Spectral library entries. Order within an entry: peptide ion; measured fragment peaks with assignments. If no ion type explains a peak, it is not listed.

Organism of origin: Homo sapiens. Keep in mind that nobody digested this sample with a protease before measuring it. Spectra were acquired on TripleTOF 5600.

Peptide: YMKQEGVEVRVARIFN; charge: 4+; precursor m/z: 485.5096
136.075 : 0.710 imm Y
267.123 : 0.484 a2
592.664 : 0.472 y15+++
593.342 : 0.232 y10-NH3++
750.400 : 0.564 y13-NH3++
858.479 : 0.253 y7-NH3
957.558 : 0.295 y8-NH3
974.604 : 0.459 y8
1085.643 : 0.315 y9-H2O
1103.621 : 0.272 y9
1202.706 : 0.419 y10
1220.626 : 0.210 b10
1259.719 : 0.435 y11
1371.738 : 0.642 y12-NH3
1388.756 : 0.359 y12
1499.764 : 0.210 y13-NH3
1516.819 : 1.000 y13
1627.882 : 0.234 y14-NH3
1644.922 : 0.469 y14
Reliability: near certain

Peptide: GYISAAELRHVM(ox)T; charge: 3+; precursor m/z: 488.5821
136.076 : 0.411 imm Y
193.097 : 0.526 a2
221.091 : 0.237 b2
249.080 : 0.065 y2-H2O
267.098 : 0.073 y2
334.174 : 0.120 b3
522.259 : 0.078 y9++
565.784 : 0.554 y10++
622.318 : 1.000 y11++
772.404 : 0.146 y6
901.445 : 0.067 y7
972.492 : 0.136 y8
1043.532 : 0.261 y9
1130.546 : 0.467 y10
Reliability: near certain

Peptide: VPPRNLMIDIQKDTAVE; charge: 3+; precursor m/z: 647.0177
130.052 : 0.780 y1-H2O
473.243 : 0.336 internal LMID
808.459 : 0.664 b7
846.954 : 0.672 b15++
896.470 : 0.488 b16++
920.476 : 0.394 y16++
1018.510 : 0.305 y9
1036.539 : 0.920 b9
1149.653 : 0.529 b10
1277.667 : 0.330 b11
1742.956 : 1.000 y15
Reliability: near certain

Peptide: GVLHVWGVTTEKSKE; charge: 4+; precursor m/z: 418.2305
110.071 : 0.106 imm H
129.102 : 0.719 a2
157.095 : 0.147 b2
159.089 : 0.061 imm W
276.152 : 0.064 y2
343.184 : 0.072 internal VWG
350.216 : 0.195 internal VLH
480.244 : 0.068 internal HVWG
489.761 : 0.073 y9++
491.284 : 0.066 y4
505.274 : 1.000 y13+++
505.602 : 0.153 y13+++ iso1
582.806 : 0.105 y10++
632.325 : 0.101 y11++
664.393 : 0.059 a6
692.396 : 0.081 b6
822.426 : 0.136 y7
978.526 : 0.114 y9
1147.567 : 0.071 y10-NH3
1263.669 : 0.161 y11
1400.724 : 0.158 y12
Reliability: near certain